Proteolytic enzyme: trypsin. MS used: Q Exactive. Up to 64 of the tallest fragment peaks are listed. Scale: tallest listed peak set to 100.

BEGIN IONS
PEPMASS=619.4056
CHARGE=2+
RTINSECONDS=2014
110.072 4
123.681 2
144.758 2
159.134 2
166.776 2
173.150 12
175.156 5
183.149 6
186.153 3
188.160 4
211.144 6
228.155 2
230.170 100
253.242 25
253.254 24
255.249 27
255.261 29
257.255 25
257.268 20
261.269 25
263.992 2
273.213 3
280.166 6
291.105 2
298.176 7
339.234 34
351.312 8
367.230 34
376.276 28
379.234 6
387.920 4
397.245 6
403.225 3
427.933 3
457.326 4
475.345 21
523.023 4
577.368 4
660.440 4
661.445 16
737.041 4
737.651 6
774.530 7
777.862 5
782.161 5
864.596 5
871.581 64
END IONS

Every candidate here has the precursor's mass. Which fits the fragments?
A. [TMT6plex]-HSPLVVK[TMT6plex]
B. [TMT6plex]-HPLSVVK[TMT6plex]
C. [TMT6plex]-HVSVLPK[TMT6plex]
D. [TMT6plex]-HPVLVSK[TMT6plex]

It is B, [TMT6plex]-HPLSVVK[TMT6plex].

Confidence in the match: very high
Peak assignments: 230.17 [whole tag] | 871.58 [y6] | 367.23 [b1] | 339.23 [a1] | 376.28 [y1] | 475.35 [y2] | 661.45 [y4] | 774.53 [y5] | 298.18 [int(PLS)] | 280.17 [int(PLS-H2O)] | 397.25 [int(PLSV)] | 577.37 [b3] | 110.07 [imm(H)]